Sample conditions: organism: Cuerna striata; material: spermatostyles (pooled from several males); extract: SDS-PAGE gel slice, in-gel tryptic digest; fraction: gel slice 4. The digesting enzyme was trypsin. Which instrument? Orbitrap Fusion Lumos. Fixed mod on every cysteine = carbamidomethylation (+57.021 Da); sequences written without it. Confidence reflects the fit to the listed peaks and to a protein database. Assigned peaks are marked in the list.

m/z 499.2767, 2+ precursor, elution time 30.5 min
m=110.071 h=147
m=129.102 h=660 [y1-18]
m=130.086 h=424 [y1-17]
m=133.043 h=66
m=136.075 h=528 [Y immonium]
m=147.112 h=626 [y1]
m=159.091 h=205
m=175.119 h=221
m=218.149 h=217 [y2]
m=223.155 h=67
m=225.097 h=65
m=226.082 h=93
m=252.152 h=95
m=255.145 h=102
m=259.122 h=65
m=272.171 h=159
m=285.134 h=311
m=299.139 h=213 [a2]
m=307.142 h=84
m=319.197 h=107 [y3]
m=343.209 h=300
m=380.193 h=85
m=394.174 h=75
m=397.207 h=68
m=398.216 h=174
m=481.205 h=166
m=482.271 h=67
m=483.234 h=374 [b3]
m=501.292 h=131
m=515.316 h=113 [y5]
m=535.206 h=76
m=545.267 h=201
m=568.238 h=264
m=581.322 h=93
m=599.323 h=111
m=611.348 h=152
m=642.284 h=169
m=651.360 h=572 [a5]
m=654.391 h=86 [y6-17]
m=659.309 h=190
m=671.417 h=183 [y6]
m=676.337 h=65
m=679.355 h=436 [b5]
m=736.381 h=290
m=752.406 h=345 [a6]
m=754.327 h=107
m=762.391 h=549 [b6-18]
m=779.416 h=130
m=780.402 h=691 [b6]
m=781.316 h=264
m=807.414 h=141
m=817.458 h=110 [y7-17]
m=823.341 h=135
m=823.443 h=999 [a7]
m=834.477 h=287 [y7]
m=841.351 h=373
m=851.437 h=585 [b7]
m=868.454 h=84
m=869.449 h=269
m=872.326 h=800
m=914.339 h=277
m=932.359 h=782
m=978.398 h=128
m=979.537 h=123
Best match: YYRPVTAK (very strong)
Modifications: none; Formula: C47H72N12O12; Precursor error: -0.4 ppm; Explained intensity: 50%; Cleavages seen: 6 of 7; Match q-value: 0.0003; Protein match: NADH dehydrogenase [ubiquinone] 1 beta subcomplex subunit 5, mitochondrial (g.14244, A0A1B6GPS2); Termini: one end was not made by the enzyme; Order not fixed by the main ion series: P4-V5